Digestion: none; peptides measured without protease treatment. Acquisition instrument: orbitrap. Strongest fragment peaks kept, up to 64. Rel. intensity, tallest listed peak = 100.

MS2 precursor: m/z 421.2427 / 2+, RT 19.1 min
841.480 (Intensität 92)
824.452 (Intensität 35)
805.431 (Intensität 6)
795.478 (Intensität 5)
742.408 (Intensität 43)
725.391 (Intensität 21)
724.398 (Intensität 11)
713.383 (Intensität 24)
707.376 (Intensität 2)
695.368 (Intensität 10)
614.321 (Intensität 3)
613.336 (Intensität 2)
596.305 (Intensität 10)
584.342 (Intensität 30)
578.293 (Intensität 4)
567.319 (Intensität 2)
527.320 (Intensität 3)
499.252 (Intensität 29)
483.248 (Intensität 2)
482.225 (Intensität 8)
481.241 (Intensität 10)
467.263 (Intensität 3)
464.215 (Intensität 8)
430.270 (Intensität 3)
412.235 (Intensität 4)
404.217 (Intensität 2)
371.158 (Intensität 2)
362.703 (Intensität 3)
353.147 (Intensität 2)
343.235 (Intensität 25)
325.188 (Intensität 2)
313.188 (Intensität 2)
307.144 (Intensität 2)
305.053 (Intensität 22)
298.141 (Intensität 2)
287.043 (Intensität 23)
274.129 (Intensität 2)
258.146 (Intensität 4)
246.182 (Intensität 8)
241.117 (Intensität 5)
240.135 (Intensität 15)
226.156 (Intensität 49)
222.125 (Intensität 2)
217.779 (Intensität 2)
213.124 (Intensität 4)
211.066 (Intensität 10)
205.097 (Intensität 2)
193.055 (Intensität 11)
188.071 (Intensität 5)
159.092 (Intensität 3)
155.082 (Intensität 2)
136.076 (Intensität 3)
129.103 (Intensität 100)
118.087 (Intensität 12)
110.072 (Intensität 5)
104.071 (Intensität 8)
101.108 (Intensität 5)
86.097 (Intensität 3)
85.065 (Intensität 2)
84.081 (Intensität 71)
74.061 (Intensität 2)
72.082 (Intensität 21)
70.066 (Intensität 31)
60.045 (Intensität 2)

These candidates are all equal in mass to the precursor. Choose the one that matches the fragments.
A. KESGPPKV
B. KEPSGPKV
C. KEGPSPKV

It's C: KEGPSPKV. Counting the matched b and y ions gives 10 for A, 10 for B and 12 for C.

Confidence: near certain, 99%
Matched peaks: 118.09: y1; 246.18: y2; 343.24: y3; 430.27: y4; 527.32: y5; 584.34: y6; 713.38: y7; 258.15: b2; 499.25: b5; 596.31: b6; 724.40: b7; 362.70: b7(2+); 567.32: y6-NH3; 695.37: y7-H2O; 240.14: b2-H2O; 241.12: b2-NH3; 298.14: b3-NH3; 481.24: b5-H2O; 482.23: b5-NH3; 578.29: b6-H2O; 707.38: b7-NH3; 101.11: a1; 412.24: p-H2O(2+); 841.48: p; 313.19: internal SPK; 371.16: internal EGPS; 60.05: Imm-S; 70.07: Imm-P; 72.08: Imm-V; 84.08: Imm-K-NH3